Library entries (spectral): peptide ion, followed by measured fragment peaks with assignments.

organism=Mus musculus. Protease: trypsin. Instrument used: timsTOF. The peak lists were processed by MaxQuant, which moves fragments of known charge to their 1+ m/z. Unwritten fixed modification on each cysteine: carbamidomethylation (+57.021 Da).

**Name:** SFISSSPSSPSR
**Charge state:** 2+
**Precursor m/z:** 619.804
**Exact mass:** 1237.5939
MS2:
86.097 100 [imm. L/I]
87.056 5
88.040 3
101.071 13
102.055 13
110.072 30
112.087 5 [imm. R-NH3]
115.087 3
120.081 38 [imm. F]
126.055 5
127.087 4
129.066 3
129.102 41
130.086 11
133.043 4
136.076 20
141.066 4
141.102 9
143.118 14
147.113 14
157.097 5 [SP-CO internal]
157.134 4
158.092 4 [y1-NH3]
159.077 5
167.093 4
169.097 7
171.113 3
173.056 3
173.092 3
173.129 13 [IS-CO internal]
175.119 33 [y1]
183.113 4 [IS-H2O internal]
185.092 9 [SP internal]
185.128 4
185.165 8
186.123 4
187.108 20
187.144 11
197.129 3
199.108 5
200.139 4
201.123 20 [IS internal]
203.102 4
204.135 4
207.113 88 [a2]
213.086 5
215.139 6
216.096 4
217.081 5
219.150 5
226.083 4
226.118 4
227.103 3
230.113 4
233.165 14 [FI-CO internal]
234.145 3
235.108 71 [b2]
241.082 3
242.186 4
244.092 5
244.164 3
245.075 3
247.107 4
251.150 6
261.159 5 [FI internal]
270.145 5
276.171 6
300.155 4
303.171 4
304.166 8
317.218 8
329.193 10
341.219 16
342.179 3 [y3-NH3]
348.191 12 [b3]
359.203 7 [y3]
361.188 5
417.212 4 [b4-H2O]
435.224 4 [b4]
485.293 4
533.268 4 [y5]
601.317 3
602.299 3
603.275 3
609.287 3 [b6]
630.320 68 [y6]
717.352 25 [y7]
736.335 5
804.382 41 [y8]
807.384 5
855.396 6
872.447 8
873.416 12
891.416 94 [y9]
1004.499 27 [y10]
1069.599 9
1133.603 5
1166.658 7
1237.622 65
1535.731 7
END
Match probability: 0.99